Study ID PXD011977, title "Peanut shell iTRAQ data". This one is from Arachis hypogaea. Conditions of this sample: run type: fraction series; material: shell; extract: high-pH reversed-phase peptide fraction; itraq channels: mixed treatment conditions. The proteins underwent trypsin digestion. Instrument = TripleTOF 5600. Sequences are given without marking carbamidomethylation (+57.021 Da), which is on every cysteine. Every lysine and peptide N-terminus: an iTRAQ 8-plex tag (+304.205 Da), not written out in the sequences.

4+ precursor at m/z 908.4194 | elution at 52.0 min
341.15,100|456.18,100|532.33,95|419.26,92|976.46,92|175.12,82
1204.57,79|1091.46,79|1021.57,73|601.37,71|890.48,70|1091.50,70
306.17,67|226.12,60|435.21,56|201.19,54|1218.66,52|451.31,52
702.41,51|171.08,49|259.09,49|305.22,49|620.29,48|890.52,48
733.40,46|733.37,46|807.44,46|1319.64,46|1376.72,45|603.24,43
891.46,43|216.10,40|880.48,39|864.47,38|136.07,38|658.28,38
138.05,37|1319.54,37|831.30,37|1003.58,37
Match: NLSTSTLNTSAALPQDDFMDIDNELNAEMR (confidence 90%)
Molecular formula: C144[13C]7H244N41[15N]O57S2 | Calculated mass: 3629.7132 Da | Precursor mass error: -17.8 ppm | Cleavages seen: 13 of 29 | Source protein: UBX domain-containing protein (Ahy_B05g079185, A0A444Z952) | Taxon: Arachis hypogaea | Measured neutral mass: 3629.648 Da | Stretches of unproven order: S3-S5, T6-L7, N8-M19, N23-E24, N26-A27
Identified fragments: 175.12 = y1 | 216.10 = NT internal | 226.12 = PQ internal | 305.22 = intact tag | 306.17 = y2 | 341.15 = PQD internal | 419.26 = b1 | 435.21 = y3 | 532.33 = b2 | 601.37 = b3-H2O | 603.24 = y5-NH3 | 620.29 = y5 | 702.41 = b4-H2O | 733.37 = y6 | 807.44 = b5 | 890.48 = b6-H2O | 891.46 = b6-NH3 | 976.46 = y8 | 1003.58 = b7-H2O | 1021.57 = b7 | 1091.50 = y9 | 1204.57 = y10 | 1218.66 = b9-H2O | 1319.64 = y11 | 1376.72 = b11-H2O